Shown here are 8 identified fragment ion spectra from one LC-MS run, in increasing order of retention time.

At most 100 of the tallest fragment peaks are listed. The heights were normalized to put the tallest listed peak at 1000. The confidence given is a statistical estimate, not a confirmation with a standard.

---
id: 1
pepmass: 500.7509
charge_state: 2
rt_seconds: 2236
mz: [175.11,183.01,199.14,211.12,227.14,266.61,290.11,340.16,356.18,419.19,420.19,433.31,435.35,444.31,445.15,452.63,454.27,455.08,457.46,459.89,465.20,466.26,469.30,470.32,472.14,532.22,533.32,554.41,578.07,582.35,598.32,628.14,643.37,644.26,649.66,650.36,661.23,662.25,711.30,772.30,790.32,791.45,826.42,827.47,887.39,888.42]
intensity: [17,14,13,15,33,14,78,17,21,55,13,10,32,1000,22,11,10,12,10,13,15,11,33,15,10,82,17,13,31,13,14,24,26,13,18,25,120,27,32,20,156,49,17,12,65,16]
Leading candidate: LPEELEDR
Estimated probability: 0.99
Not ruled out: none
Formula: C42H69N11O17 | Organism: Trypanosoma cruzi | Residues the ladder does not order: D7-R8
Annotation:
ion	m/z
y7 2+	444.31
y6	790.32
y5	661.23
y4	532.22
y2	290.11
y7	887.39
y3	419.19
y6 M+1	791.45
b4	469.30
b6	711.30
y7-H2O 2+	435.35
y5 M+1	662.25
y5-H2O	643.37
y6-H2O	772.30
y4 M+1	533.32
y7 M+1	888.42
y3 M+1	420.19

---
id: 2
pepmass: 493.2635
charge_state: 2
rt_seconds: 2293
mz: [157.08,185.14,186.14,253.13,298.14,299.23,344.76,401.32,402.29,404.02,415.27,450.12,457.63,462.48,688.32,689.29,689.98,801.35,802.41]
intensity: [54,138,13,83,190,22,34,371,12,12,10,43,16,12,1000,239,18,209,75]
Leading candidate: ALLPEDAEK
Estimated probability: 0.99
Not ruled out: none
Formula: C43H72N10O16 | Organism: Trypanosoma cruzi | Residues the ladder does not order: A1-L2, P4-K9
Annotation:
ion	m/z
y6	688.32
y7 2+	401.32
y6 M+1	689.29
y7	801.35
b3	298.14
b2	185.14
y7 M+1	802.41
a2	157.08
y6 2+	344.76

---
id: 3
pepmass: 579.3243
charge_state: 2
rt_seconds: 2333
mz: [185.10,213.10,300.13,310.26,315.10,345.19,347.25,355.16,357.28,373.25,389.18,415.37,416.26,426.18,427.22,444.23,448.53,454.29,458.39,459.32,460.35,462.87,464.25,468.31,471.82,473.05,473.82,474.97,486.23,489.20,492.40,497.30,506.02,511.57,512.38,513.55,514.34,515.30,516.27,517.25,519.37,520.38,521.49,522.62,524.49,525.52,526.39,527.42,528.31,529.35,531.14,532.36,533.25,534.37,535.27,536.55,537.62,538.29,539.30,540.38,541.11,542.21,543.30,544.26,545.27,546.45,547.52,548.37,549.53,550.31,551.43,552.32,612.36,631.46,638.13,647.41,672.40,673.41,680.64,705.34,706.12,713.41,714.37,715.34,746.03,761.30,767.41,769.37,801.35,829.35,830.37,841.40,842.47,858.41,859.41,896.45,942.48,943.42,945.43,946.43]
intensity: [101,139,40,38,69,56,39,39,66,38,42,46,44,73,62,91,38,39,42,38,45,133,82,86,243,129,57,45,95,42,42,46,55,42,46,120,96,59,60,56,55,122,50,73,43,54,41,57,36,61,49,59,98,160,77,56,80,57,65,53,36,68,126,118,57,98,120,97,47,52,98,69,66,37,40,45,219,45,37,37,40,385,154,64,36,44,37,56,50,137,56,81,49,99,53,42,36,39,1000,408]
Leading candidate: IVSGEVPESIK
Estimated probability: 0.90
Not ruled out: IVSGEVEPSIK [0.05]
Formula: C51H88N12O18 | Organism: Trypanosoma cruzi | Residues the ladder does not order: I1-V2, V6-E8, S9-K11
Annotation (top candidate):
ion	m/z
y9	945.43
y9 M+1	946.43
y6	672.40
b2	213.10
a2	185.10
y8	858.41
b5	486.23
y9-H2O 2+	464.25
y8-NH3	841.40
y8 M+1	859.41
y7	801.35
y8-NH3 M+1	842.47
y6 M+1	673.41
b3	300.13
y3	347.25

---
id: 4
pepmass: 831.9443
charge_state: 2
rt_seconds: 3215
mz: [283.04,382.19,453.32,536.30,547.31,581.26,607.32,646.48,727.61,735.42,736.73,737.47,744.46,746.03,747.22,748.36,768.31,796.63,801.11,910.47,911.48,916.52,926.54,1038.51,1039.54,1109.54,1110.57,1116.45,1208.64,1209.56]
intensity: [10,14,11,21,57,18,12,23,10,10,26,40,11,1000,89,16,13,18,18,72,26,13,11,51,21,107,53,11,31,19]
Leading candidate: ATPGQVAQYTVSTLAR
Estimated probability: 0.99
Not ruled out: none
Formula: C72H119N21O24 | Organism: Trypanosoma cruzi | Residues the ladder does not order: A1-T2, P3-Q5, Y9-T10, S12-R16
Annotation:
ion	m/z
y14 2+	746.03
y10	1109.54
y8	910.47
y5	547.31
y10 M+1	1110.57
y9	1038.51
y11	1208.64
y8 M+1	911.48
y6	646.48
b6-H2O	536.30
y9 M+1	1039.54
y11 M+1	1209.56
b7-H2O	607.32

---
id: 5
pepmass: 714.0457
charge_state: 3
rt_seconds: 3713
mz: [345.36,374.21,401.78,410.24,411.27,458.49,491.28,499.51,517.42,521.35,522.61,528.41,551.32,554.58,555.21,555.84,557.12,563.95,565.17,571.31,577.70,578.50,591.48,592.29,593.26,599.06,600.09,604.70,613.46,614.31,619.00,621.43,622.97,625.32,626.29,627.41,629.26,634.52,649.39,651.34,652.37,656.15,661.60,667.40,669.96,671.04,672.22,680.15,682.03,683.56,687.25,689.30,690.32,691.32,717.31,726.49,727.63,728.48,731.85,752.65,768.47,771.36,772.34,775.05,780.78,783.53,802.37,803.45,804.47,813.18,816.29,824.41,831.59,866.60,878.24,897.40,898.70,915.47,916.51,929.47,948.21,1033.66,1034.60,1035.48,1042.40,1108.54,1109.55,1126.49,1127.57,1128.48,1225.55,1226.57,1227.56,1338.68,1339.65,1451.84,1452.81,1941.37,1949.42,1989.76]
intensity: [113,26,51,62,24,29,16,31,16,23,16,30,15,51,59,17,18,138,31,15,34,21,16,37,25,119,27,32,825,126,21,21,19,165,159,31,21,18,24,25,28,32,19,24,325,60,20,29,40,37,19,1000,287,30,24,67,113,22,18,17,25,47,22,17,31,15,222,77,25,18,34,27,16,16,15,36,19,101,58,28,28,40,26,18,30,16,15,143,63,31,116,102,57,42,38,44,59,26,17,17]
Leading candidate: APQIPNFETQVLLPAM[Oxidation]GAAR
Estimated probability: 0.99
Not ruled out: none
Formula: C95H154N26O28S | Residues the ladder does not order: A1-I4, P5-N6, T9-Q10, G17-R20
Annotation:
ion	m/z
y7	689.30
b11 2+	613.46
b12 2+	669.96
y7 M+1	690.32
y8	802.37
b10	1126.49
b10 2+	563.95
b11	1225.55
y7 2+	345.36
b11 M+1	1226.57
y9	915.47
y8 M+1	803.45
b13 2+	726.49
b10 M+1	1127.57
b4	410.24
y9 M+1	916.51
y8 2+	401.78
b13	1451.84
b12	1338.68
b12 M+1	1339.65
y6	592.29
b8	897.40
y4	374.21
b7	768.47
b4 M+1	411.27
b13-H2O 2+	717.31
y5	521.35
b6	621.43

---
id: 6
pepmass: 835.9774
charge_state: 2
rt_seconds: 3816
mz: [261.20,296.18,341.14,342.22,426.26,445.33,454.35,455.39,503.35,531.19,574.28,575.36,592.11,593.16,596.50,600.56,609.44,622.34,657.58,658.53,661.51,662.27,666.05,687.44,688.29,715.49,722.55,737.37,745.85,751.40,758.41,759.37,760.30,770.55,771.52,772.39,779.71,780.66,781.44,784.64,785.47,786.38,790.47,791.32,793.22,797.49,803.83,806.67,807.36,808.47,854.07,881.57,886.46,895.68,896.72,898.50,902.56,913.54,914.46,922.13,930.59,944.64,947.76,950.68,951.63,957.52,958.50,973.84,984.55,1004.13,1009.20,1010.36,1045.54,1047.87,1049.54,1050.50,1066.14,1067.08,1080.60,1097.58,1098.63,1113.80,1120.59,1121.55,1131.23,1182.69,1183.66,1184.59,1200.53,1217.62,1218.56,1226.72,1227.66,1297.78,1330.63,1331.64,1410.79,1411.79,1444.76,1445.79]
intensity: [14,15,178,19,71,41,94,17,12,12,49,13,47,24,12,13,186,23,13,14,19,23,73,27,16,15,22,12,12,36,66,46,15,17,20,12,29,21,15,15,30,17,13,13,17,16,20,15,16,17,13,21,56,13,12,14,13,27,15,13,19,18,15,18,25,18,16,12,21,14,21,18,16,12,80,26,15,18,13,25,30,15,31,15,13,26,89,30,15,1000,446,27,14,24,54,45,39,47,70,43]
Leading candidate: IINLPAYQALEAINK
Estimated probability: 0.99
Not ruled out: none
Formula: C77H127N19O22 | Organism: Trypanosoma cruzi | Residues the ladder does not order: N14-K15
Annotation:
ion	m/z
y11	1217.62
y11 M+1	1218.56
y11 2+	609.44
b3	341.14
b4	454.35
y9	1049.54
y12 2+	666.05
a4	426.26
y13	1444.76
y7	758.41
y8	886.46
y12	1330.63
y5	574.28
y12 M+1	1331.64
y13 M+1	1445.79
y4	445.33
b13	1410.79
y10	1120.59
b7	785.47
b8	913.54
b11	1226.72
y6	687.44
y9 M+1	1050.50
b10	1097.58
b12	1297.78
b6	622.34
b9	984.55
b4 M+1	455.39
b7 M+1	786.38
y10 M+1	1121.55
b8 M+1	914.46
b11 M+1	1227.66
y5 M+1	575.36

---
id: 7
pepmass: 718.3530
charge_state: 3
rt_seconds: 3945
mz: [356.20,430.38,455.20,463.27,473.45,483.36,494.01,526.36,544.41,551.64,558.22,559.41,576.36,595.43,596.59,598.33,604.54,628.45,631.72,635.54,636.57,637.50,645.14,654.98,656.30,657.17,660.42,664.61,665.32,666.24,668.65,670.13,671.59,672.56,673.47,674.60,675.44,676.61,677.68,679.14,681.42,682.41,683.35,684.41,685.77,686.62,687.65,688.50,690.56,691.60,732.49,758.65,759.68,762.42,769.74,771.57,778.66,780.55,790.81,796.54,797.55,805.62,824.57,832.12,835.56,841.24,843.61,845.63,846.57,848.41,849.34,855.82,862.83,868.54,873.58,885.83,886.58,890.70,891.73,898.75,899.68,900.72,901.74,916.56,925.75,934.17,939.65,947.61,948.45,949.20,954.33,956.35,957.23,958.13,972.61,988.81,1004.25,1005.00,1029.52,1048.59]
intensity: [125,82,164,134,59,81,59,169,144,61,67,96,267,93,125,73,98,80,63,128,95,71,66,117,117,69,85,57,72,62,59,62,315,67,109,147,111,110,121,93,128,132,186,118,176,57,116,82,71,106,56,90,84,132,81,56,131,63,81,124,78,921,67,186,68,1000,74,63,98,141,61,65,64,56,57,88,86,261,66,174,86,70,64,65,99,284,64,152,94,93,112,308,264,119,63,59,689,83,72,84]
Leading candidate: ELMVAPEGMFTGQSVLC[Carbamidomethyl]GVK
Estimated probability: 0.99
Not ruled out: none
Formula: C93H153N23O29S3 | Residues the ladder does not order: E1-L2, M3-V4, P6-M9, G12-Q13, S14-V15, C17-V19
Annotation:
ion	m/z
y16 2+	841.24
y15 2+	805.62
b19 2+	1004.25
y18 2+	956.35
y5	576.36
y17 2+ or y8	890.70
b5-H2O	526.36
y9	947.61
b5	544.41
y4	463.27
y7	762.42
b3-H2O	356.20
y9 M+1	948.45
y10	1048.59
y11 2+	598.33
b4	473.45

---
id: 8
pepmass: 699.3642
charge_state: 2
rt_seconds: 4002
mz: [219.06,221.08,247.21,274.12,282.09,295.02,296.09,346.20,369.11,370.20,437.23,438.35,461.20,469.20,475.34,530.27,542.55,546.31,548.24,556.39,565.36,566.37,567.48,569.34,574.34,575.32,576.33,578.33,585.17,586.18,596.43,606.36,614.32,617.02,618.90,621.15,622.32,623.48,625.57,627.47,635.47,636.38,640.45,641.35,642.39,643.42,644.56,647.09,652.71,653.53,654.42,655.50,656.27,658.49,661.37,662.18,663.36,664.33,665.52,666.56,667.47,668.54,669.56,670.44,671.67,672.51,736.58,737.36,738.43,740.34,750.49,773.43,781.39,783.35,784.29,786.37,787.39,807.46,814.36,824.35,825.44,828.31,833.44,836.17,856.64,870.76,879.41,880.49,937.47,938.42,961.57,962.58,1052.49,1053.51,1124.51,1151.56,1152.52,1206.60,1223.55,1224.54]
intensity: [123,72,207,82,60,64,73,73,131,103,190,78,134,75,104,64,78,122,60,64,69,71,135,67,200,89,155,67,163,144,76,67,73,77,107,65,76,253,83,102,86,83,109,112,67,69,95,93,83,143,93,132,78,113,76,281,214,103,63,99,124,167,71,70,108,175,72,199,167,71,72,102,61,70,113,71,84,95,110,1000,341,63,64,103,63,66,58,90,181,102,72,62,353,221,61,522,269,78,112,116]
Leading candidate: FVVDLSNWYVR
Estimated probability: 0.99
Not ruled out: none
Formula: C67H96N16O17 | Organism: Trypanosoma cruzi | Residues the ladder does not order: F1-V2, N7-W8
Annotation:
ion	m/z
y6	824.35
y9	1151.56
y8	1052.49
y6 M+1	825.44
y9 M+1	1152.52
y8 M+1	1053.51
b2	247.21
b5	574.34
y5	737.36
y3	437.23
y7	937.47
y9 2+	576.33
b4	461.20
a2	219.06
a5	546.31
b10	1223.55
y7 M+1	938.42
b5 M+1	575.32
y2	274.12
b10-NH3	1206.60
y3 M+1	438.35
b6	661.37
y7 2+	469.20
b3	346.20
b8	961.57
b6-H2O	643.42
y4-NH3	606.36
b5-H2O	556.39
b9	1124.51

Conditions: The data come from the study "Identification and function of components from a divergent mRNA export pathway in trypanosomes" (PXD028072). The sample was taken from Trypanosoma cruzi Dm28c. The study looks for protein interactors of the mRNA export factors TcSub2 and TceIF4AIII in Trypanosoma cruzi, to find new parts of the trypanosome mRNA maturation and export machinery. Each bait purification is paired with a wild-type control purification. Experimental condition: strain: Dm28c; genotype: wild type. Cleavage enzyme: trypsin. Data were collected on LTQ Orbitrap XL ETD. Fragments were measured at unit resolution, so match them within 0.5 m/z.